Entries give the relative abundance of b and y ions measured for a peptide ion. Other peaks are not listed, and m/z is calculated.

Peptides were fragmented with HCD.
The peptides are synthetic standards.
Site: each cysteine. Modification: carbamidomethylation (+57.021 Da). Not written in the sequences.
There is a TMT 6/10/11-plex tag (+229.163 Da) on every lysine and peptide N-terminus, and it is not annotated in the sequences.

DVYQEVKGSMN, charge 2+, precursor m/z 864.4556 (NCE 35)
133.061 2 <y1+>
264.101 2 <y2+>
345.197 100 <b1+>
444.266 49 <b2+>
607.329 32 <b3+>
660.882 33 <b7++>
689.393 18 <b8++>
732.909 32 <b9++>
735.387 28 <b4+>
765.413 24 <y5+>
798.429 18 <b10++>
963.498 20 <b6+>
993.524 9 <y7+>
1121.582 7 <y8+>
1284.646 8 <y9+>
1383.714 4 <y10+>

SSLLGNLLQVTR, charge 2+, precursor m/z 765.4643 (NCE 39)
175.119 66 <y1+>
276.167 16 <y2+>
317.202 48 <b1+>
375.235 16 <y3+>
404.234 53 <b2+>
503.294 15 <y4+>
517.318 71 <b3+>
616.378 14 <y5+>
630.402 50 <b4+>
687.424 32 <b5+>
729.462 11 <y6+>
801.467 100 <b6+>
843.505 11 <y7+>
900.526 59 <y8+>
914.551 63 <b7+>
1013.610 41 <y9+>
1027.635 40 <b8+>
1126.694 25 <y10+>
1155.693 28 <b9+>
1213.726 40 <y11+>
1254.762 8 <b10+>
1355.810 18 <b11+>

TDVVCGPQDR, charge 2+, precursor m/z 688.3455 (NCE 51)
175.119 47 <y1+>
290.146 3 <y2+>
331.218 9 <b1+>
446.245 100 <b2+>
515.257 4 <y4+>
545.313 41 <b3+>
572.279 5 <y5+>
644.382 11 <b4+>
732.309 2 <y6+>
804.412 3 <b5+>
831.378 2 <y7+>
861.434 2 <b6+>
930.446 5 <y8+>

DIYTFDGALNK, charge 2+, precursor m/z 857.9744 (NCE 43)
345.197 100 <b1+>
376.276 20 <y1+>
458.281 30 <b2+>
490.319 15 <y2+>
603.403 8 <y3+>
621.345 20 <b3+>
674.440 4 <y4+>
722.392 11 <b4+>
731.461 19 <y5+>
846.488 4 <y6+>
869.461 2 <b5+>
984.488 13 <b6+>
993.557 4 <y7+>
1041.509 8 <b7+>
1094.604 4 <y8+>
1112.546 6 <b8+>

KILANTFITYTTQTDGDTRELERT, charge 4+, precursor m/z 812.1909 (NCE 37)
120.066 1 <y1+>
276.167 12 <y2+>
294.218 12 <b1++>
350.760 25 <b2++>
402.222 23 <y6++>
405.209 2 <y3+>
407.302 36 <b3++>
442.820 26 <b4++>
452.746 100 <y7++>
499.842 40 <b5++>
518.293 8 <y4+>
538.770 67 <y9++>
550.366 77 <b6++>
587.428 8 <b1+>
596.284 6 <y10++>
623.900 73 <b7++>
646.807 3 <y11++>
647.336 9 <y5+>
680.442 36 <b8++>
700.512 4 <b2+>
710.837 5 <y12++>
730.966 26 <b9++>
761.361 13 <y13++>
803.437 5 <y6+>
813.596 6 <b3+>
863.021 3 <b11++>
884.633 4 <b4+>
893.416 22 <y15++>
904.485 8 <y7+>
943.940 29 <y16++>
998.676 6 <b5+>
1000.482 17 <y17++>
1074.016 10 <y18++>
1076.533 7 <y9+>
1085.612 4 <b15++>
1099.724 5 <b6+>
1124.540 4 <y19++>
1181.562 5 <y20++>
1217.080 7 <y21++>
1246.792 7 <b7+>
1273.622 3 <y22++>
1359.876 4 <b8+>
1460.924 2 <b9+>

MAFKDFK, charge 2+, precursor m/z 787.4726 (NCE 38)
361.211 38 <b1+>
376.276 29 <y1+>
432.248 32 <b2+>
468.791 1 <b4++>
498.318 3 <y4++>
523.344 100 <y2+>
526.304 28 <b5++>
571.852 6 <y5++>
579.316 17 <b3+>
599.838 3 <b6++>
607.371 16 <y6++>
638.371 18 <y3+>
936.574 12 <b4+>
995.629 7 <y4+>
1051.601 43 <b5+>
1142.697 7 <y5+>
1198.669 3 <b6+>
1213.734 12 <y6+>

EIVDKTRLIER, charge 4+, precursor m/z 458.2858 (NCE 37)
175.119 60 <y1+>
304.162 14 <y2+>
359.213 52 <b1+>
382.250 100 <y7+++>
394.243 3 <y6++>
417.246 31 <y3+>
420.593 3 <y8+++>
434.271 18 <b7+++>
453.615 2 <y9+++>
471.966 5 <b8+++>
472.297 77 <b2+>
491.310 17 <y10+++>
509.661 7 <b9+++>
522.329 32 <b5++>
530.330 47 <y4+>
552.675 40 <b10+++>
571.365 19 <b3+>
572.853 12 <b6++>
630.385 6 <y8++>
650.903 3 <b7++>
679.919 6 <y9++>
686.392 77 <b4+>
736.462 10 <y10++>
787.478 3 <y6+>

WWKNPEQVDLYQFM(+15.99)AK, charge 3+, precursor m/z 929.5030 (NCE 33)
376.276 27 <y1+>
416.250 13 <b1+>
447.313 20 <y2+>
480.297 7 <b3++>
537.318 20 <b4++>
594.348 7 <y3+>
650.366 27 <b6++>
714.395 40 <b7++>
741.417 13 <y4+>
763.930 20 <b8++>
821.443 100 <b9++>
869.475 13 <y5+>
877.985 40 <b10++>
959.517 20 <b11++>
1023.546 20 <b12++>
1032.539 7 <y6+>
1073.630 7 <b4+>

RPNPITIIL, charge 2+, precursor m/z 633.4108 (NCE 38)
132.102 3 <y1+>
245.186 12 <y2+>
347.714 9 <b4++>
386.271 5 <b1+>
404.256 22 <b5++>
454.779 100 <b6++>
511.321 70 <b7++>
567.863 21 <b8++>
597.367 4 <b3+>
807.504 4 <b5+>
880.550 3 <y8+>
908.552 18 <b6+>
1021.636 14 <b7+>

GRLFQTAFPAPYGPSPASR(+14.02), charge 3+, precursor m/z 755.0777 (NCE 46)
189.135 99 <y1+>
222.150 34 <b2++>
222.632 8 <y4++>
266.148 9 <y5++>
276.167 11 <y2+>
278.692 4 <b3++>
287.192 9 <b1+>
314.674 4 <y6++>
347.204 7 <y3+>
352.226 12 <b4++>
416.256 51 <b5++>
443.293 23 <b2+>
444.257 59 <y4+>
466.779 100 <b6++>
473.243 3 <y9++>
502.298 84 <b7++>
531.289 19 <y5+>
556.377 6 <b3+>
575.832 36 <b8++>
624.359 13 <b9++>
628.341 41 <y6+>
659.877 10 <b10++>
685.363 85 <y7+>
703.445 18 <b4+>
818.446 5 <b13++>
831.504 10 <b5+>
848.426 39 <y8+>
932.552 18 <b6+>
945.479 32 <y9+>
1003.589 21 <b7+>
1016.516 8 <y10+>
1113.569 11 <y11+>
1150.657 9 <b8+>
1247.710 4 <b9+>

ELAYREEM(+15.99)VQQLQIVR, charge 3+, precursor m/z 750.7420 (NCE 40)
175.119 100 <y1+>
258.169 2 <y4++>
274.187 18 <y2+>
359.213 38 <b1+>
387.271 17 <y3+>
431.753 22 <b5++>
472.297 35 <b2+>
496.274 12 <b6++>
515.330 26 <y4+>
543.334 70 <b3+>
560.795 34 <b7++>
628.414 27 <y5+>
634.313 15 <b8++>
683.847 9 <b9++>
694.864 1 <y11++>
706.397 35 <b4+>
747.877 18 <b10++>
756.473 30 <y6+>
811.906 22 <b11++>
854.446 3 <y13++>
862.498 1 <b5+>
884.531 51 <y7+>
932.477 5 <b13++>
946.507 6 <y15++>
983.600 34 <y8+>
991.541 2 <b6+>
1120.584 6 <b7+>
1130.635 1 <y9+>

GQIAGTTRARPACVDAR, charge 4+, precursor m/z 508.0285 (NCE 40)
175.119 18 <y1+>
246.156 100 <y2+>
287.192 5 <b1+>
361.183 4 <y3+>
414.581 2 <b10+++>
415.250 48 <b2+>
460.251 3 <y4+>
523.954 2 <b13+++>
528.334 20 <b3+>
543.317 1 <b9++>
556.977 2 <b14+++>
595.319 38 <b15+++>
599.371 7 <b4+>
618.998 2 <b16+++>
620.282 6 <y5+>
656.393 5 <b5+>
691.319 3 <y6+>
705.412 1 <b12++>
751.386 1 <y14++>
757.441 2 <b6+>
788.372 10 <y7+>

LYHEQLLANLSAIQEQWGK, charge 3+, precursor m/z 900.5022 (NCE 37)
322.192 7 <b3++>
343.254 9 <b1+>
376.276 31 <y1+>
386.713 14 <b4++>
433.297 59 <y2+>
450.742 100 <b5++>
506.318 8 <b2+>
507.285 85 <b6++>
563.827 39 <b7++>
599.345 33 <b8++>
619.377 45 <y3+>
643.377 15 <b3+>
656.367 35 <b9++>
712.909 16 <b10++>
747.435 36 <y4+>
756.425 3 <b11++>
772.419 17 <b4+>
876.478 16 <y5+>
1004.536 15 <y6+>
1013.562 11 <b6+>
1117.620 6 <y7+>
1126.646 8 <b7+>
1188.657 4 <y8+>
1197.683 5 <b8+>
1275.689 6 <y9+>
1311.726 3 <b9+>